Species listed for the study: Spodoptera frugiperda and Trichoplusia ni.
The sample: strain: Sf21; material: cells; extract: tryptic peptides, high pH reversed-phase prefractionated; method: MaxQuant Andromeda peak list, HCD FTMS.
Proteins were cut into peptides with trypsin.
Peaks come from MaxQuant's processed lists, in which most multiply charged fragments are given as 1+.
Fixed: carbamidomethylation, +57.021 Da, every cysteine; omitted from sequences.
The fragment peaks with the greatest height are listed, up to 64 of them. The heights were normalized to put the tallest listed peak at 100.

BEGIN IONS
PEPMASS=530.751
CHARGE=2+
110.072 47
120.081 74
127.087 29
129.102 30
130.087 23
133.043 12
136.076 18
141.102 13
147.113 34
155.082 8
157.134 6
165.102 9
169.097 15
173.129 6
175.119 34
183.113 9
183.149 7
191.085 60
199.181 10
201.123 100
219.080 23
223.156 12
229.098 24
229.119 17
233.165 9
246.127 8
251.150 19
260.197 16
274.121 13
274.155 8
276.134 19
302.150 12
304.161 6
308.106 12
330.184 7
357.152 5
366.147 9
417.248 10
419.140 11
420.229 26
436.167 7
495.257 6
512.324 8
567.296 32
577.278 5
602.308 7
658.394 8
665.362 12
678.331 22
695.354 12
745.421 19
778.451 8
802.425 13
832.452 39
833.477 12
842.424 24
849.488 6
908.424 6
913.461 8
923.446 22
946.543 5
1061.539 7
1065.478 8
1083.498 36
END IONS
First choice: M[+15.9949]AFQFCLK - confident, 99%
PTMs: oxidation on M1; Theoretical neutral mass: 1059.4882 Da; Explained intensity: 38%; Cleavages seen: 7 of 7; Order not shown by the fragments: none
Ions assigned: F immonium = 120.081, a2 = 191.085, y1 = 147.113, y4 = 567.296, y1-H2O = 129.102, y3 = 420.229, y6 = 842.424, b2 = 219.080, y1-NH3 = 130.087, y5-NH3 = 678.331, y2 = 260.197, y5 = 695.354, b3-CH4SO = 302.150, C(cam) immonium = 133.043, b3 = 366.147, b2-CH4SO = 155.082, y7 = 913.461, int QFC = 436.167, b5-CH4SO = 577.278